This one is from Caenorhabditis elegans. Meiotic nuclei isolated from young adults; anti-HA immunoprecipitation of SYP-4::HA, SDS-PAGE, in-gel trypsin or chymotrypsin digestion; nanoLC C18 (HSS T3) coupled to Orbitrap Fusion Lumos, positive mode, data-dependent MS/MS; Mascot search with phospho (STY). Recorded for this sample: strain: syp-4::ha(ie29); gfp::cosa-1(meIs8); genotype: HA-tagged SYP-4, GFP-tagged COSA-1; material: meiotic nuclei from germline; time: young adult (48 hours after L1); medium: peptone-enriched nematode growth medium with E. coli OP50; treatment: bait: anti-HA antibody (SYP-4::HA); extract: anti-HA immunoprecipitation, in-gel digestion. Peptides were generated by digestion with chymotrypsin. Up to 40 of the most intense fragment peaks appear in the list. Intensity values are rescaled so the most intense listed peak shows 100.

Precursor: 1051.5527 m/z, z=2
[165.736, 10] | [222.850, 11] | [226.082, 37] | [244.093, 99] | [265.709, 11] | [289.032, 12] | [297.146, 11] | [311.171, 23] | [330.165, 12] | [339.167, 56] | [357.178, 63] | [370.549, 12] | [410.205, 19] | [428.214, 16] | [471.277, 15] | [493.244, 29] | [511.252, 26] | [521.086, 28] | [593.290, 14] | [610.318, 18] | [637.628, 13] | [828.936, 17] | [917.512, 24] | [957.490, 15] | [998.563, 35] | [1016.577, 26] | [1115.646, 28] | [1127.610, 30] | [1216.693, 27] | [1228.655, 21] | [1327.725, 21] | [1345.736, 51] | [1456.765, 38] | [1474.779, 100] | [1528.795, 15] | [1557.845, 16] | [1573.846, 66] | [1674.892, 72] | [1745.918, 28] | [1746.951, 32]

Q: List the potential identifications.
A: ENLATVEETVVRDKAVESL
Confidence: 99%
Other possibilities: none

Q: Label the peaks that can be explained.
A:
917.512	y(8)
1016.577	y(9) +V
1115.646	y(10) +V
1216.693	y(11) +T
1345.736	y(12) +E
1474.779	y(13) +E
1573.846	y(14) +V
1674.892	y(15) +T
1745.918	y(16) +A
244.093	b(2) +EN
357.178	b(3) +L
428.214	b(4) +A
330.165	y(3)-H2O
998.563	y(9)-H2O
1327.725	y(12)-H2O
1456.765	y(13)-H2O
226.082	b(2)-H2O
339.167	b(3)-H2O
410.205	b(4)-H2O
511.252	b(5)-H2O
610.318	b(6)-H2O

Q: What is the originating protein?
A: Probable serine/threonine-protein phosphatase PP2A regulatory subunit (paa-1, Q09543), residues 96 to 114.

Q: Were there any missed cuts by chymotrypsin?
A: The peptide has 1, after L3.